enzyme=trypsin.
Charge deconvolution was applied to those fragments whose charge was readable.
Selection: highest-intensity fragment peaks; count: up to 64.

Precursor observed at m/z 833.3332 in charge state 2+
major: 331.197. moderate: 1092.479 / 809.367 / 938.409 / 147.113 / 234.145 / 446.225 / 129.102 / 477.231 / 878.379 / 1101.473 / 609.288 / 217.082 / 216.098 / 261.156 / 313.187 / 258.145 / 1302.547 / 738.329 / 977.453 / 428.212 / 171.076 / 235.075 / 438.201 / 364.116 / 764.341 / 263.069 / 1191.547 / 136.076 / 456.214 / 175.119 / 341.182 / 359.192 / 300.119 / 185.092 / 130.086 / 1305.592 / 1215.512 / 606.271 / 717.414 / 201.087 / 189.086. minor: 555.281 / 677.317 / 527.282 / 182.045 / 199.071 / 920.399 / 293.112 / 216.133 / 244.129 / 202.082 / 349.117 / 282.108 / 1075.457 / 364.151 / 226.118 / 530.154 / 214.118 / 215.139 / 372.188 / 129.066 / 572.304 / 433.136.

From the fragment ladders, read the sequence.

At charge 2+, a precursor m/z of 833.3332 gives a neutral mass of 1664.652 Da.

Start at 19.018 (water plus a proton) and follow the y series from the C-terminus:
y1 147.113: +128.095 = K
y2 234.145: +87.032 = S
y3 331.197: +97.052 = P
y4 446.225: +115.028 = D
y5 609.288: +163.063 = Y
y6 738.329: +129.041 = E
y7 809.367: +71.038 = A
y8 938.409: +129.042 = E
y9 1101.473: +163.064 = Y
y10 1215.512: +114.039 = N
y11 1302.547: +87.035 = S
What is left from the last y ion to MH+: 363.11 = an unread stretch

Here is the b series, read from the N-terminus and starting from a proton (1.007):
b2 217.082: +216.075 = possibly D + T, or E + S
b3 364.116: +147.034 = M(+15.99)

The steps fix <gap 216.075>M[+15.9949]SNYEAEYDPSK, where a mass stands for residues that they leave open.

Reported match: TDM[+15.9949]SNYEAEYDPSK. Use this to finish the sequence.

- TD: calculated 216.075, observed 216.075
The whole peptide comes to 1664.651 Da, against 1664.652 measured.

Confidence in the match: 99%
Ions assigned: 129.10 y1-18 | 130.09 y1-17 | 136.08 imm Y | 147.11 y1 | 185.09 int PS | 189.09 a2 | 199.07 b2-18 | 201.09 int EA | 202.08 int SN | 216.13 y2-18 | 217.08 b2 | 234.15 y2 | 235.08 int M[+15.9949]S | 263.07 int DM[+15.9949] | 293.11 int YE | 300.12 b3-64 | 313.19 y3-18 | 331.20 y3 | 349.12 int M[+15.9949]SN | 364.12 b3 | 364.15 int YEA | 428.21 y4-18 | 433.14 b4-18 | 446.23 y4 | 609.29 y5 | 738.33 y6 | 809.37 y7 | 920.40 y8-18 | 938.41 y8 | 1101.47 y9 | 1215.51 y10 | 1302.55 y11